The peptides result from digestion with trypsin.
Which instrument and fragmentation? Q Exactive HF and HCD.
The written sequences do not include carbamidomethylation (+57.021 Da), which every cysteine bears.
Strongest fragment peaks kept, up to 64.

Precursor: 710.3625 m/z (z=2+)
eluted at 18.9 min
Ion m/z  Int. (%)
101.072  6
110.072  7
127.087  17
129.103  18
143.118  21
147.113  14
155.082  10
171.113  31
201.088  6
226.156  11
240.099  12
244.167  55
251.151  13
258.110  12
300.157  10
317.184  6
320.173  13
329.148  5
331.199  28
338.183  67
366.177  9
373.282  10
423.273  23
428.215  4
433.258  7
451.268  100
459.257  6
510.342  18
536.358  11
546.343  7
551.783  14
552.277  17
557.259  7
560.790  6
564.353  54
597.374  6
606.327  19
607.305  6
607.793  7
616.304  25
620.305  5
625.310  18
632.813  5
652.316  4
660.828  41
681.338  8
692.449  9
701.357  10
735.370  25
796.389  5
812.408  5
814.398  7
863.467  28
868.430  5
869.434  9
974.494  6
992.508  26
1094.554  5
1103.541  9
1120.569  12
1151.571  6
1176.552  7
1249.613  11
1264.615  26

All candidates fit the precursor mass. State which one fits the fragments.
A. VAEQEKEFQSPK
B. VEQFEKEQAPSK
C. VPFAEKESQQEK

Choose A, VAEQEKEFQSPK. Counting the matched b and y ions gives 19 for A, 3 for B and 2 for C.

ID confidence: firm
Annotation:
Imm-Q: 101.07
y1-18: 129.10
a2: 143.12
y1: 147.11
b2: 171.11
internal AE: 201.09
y2-18: 226.16
internal EQ-18: 240.10
y2: 244.17
internal EQ: 258.11
b3: 300.16
internal AEQ: 329.15
y3: 331.20
b4: 428.22
y4: 459.26
y9-18^2: 551.78
y9-17^2: 552.28
b5: 557.26
y9^2: 560.79
y5: 606.33
y10-18^2: 616.30
y10^2: 625.31
y11-17^2: 652.32
y11^2: 660.83
p-18^2: 701.36
y6: 735.37
b7-18: 796.39
b7: 814.40
y7: 863.47
y8-18: 974.49
y8: 992.51
y9-17: 1103.54
y9: 1120.57
b10: 1176.55
y10: 1249.61